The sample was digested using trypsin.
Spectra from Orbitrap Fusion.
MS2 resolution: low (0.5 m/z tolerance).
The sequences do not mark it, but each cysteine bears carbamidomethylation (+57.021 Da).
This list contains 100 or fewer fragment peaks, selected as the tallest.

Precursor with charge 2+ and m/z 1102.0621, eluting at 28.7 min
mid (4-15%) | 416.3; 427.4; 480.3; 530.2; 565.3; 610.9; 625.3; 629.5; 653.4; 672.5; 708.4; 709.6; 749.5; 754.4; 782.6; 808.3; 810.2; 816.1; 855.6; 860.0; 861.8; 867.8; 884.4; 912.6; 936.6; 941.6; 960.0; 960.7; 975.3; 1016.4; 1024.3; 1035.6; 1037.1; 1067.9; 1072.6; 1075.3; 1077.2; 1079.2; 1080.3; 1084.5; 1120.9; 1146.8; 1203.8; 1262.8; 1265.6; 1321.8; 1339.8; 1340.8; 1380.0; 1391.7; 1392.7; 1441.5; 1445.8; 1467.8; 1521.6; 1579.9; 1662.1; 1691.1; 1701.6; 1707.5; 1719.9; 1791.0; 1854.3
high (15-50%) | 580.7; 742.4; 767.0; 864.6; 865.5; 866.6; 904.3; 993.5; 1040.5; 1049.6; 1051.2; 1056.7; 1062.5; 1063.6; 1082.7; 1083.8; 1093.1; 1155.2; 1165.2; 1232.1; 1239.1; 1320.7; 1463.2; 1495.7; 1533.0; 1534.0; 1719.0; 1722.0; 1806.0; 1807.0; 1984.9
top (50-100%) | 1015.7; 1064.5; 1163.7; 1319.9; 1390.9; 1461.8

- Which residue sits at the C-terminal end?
  Lysine, K.

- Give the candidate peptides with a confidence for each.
  GVQISGEAAAGVVAERPEMFGK (firm)

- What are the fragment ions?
  1319.9 -> y(12), 1064.5 -> y(9), 1163.7 -> y(10), 1390.9 -> y(13), 1461.8 -> y(14), 1495.7 -> b(16), 864.6 -> y(7), 1534.0 -> y(15) M+1, 1040.5 -> b(12), 1533.0 -> y(15), 1320.7 -> y(12) M+1, 1093.1 -> p-H2O²⁺, 866.6 -> b(10)-H2O, 865.5 -> y(7) M+1, 1722.0 -> b(18), 1719.0 -> y(17), 993.5 -> y(8), 767.0 -> y(15)²⁺, 742.4 -> b(8), 1806.0 -> y(18), 1391.7 -> y(13) M+1, 1339.8 -> b(15), 960.0 -> y(19)²⁺, 1024.3 -> y(20)²⁺, 884.4 -> b(10), 1262.8 -> y(11), 867.8 -> b(10)-H2O M+1, 1662.1 -> y(16), 1719.9 -> y(17) M+1, 941.6 -> b(11), 1340.8 -> b(15) M+1, 708.4 -> y(6), 860.0 -> y(17)²⁺, 653.4 -> b(7)-H2O

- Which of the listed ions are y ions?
  y6, y7, y8, y9, y10, y11, y12, y13, y14, y15, y16, y17, y18, y19 and y20.